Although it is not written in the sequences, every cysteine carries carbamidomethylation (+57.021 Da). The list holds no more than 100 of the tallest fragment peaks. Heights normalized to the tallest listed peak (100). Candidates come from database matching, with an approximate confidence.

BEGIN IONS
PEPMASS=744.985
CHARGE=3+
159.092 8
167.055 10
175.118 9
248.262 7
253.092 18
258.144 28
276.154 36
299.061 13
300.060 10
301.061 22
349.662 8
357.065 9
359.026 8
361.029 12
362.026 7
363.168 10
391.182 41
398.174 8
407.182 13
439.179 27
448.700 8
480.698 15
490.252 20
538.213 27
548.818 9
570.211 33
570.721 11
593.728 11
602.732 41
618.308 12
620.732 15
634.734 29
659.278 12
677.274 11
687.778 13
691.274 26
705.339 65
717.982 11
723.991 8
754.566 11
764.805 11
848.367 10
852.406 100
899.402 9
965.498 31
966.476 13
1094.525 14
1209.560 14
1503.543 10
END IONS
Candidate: HDKYM(+15.99)ADM(+15.99)DELFSQVDEK [confident, 99%]
Chemical formula: C94H141N23O36S2; Matched intensity: 58%; Cleavages seen: 12 of 17; From protein: E3 ubiquitin-protein ligase CHIP (STUB1, Q9UNE7); Position in protein: 204-221; Species: Homo sapiens; Neutral mass: 2231.933 Da
Peaks accounted for:
253.092	b2
258.144	y2-H2O
276.154	y2
363.168	int(FSQ)
391.182	y3
439.179	b7^2
490.252	y4
570.211	b9^2
570.721	b9^2 M+1
618.308	y5
634.734	b10^2
691.274	b5
705.339	y6
764.805	b12^2
852.406	y7
965.498	y8
1094.525	y9
1209.560	y10

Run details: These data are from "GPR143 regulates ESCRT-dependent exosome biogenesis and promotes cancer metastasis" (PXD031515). Sample source (organism): Homo sapiens. The instrument used was Q Exactive.